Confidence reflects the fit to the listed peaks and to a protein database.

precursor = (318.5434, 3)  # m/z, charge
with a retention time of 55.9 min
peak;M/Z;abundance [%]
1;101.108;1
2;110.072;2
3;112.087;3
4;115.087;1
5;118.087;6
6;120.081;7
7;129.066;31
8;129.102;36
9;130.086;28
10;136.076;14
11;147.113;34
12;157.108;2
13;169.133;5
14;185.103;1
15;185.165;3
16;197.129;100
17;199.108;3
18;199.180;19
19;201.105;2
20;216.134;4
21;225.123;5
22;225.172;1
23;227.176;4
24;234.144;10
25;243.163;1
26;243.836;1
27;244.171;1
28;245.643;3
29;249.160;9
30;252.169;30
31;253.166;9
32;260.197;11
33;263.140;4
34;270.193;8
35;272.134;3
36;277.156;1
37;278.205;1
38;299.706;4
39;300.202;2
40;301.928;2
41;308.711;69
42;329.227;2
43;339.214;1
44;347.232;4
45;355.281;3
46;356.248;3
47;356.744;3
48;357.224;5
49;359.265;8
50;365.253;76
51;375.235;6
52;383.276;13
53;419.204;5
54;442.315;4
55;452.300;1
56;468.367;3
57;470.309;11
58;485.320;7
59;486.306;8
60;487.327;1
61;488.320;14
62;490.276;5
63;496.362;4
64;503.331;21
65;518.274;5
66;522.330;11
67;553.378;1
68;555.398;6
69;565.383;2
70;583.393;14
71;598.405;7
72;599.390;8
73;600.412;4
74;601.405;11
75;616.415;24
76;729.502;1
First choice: [-17.0265]-QIIIRLSK - more likely than not, 70%; something unlisted - less likely, 30%
Ions assigned: a2 at 197.129, y6++ at 365.253, y5++ at 308.711, y1-H2O at 129.102, y1 at 147.113, y4++ at 252.169, y1-NH3 at 130.086, y5 at 616.415, y4 at 503.331, internal-II-CO at 199.180, internal-IIR at 383.276, internal-IRLS at 470.309, y2 at 234.144, internal-IR at 270.193, y4-NH3 at 486.306, y5-NH3 at 599.390, y4-H2O at 485.320, y5-H2O at 598.405, internal-RLS at 357.224, b2 at 225.123, y2-H2O at 216.134, y3 at 347.232, internal-II at 227.176, y5-H2O++ at 299.706, internal-IIIR at 496.362, y6-H2O++ at 356.248, imm. R-NH3 at 112.087, y6-NH3++ at 356.744, y4-H2O++ at 243.163, y6 at 729.502, internal-RLS-H2O at 339.214, y6+++ at 243.836, imm. K at 101.108

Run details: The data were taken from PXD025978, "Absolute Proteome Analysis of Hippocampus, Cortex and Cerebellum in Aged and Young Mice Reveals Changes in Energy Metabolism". Sample species: Mus musculus. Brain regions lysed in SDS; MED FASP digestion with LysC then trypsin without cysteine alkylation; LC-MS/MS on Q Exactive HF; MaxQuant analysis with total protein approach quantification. The sample: strain: C57BL/10J; extract: SDS lysate, MED FASP LysC and trypsin digest. Cleaved with trypsin. Setup: Q Exactive HF, HCD.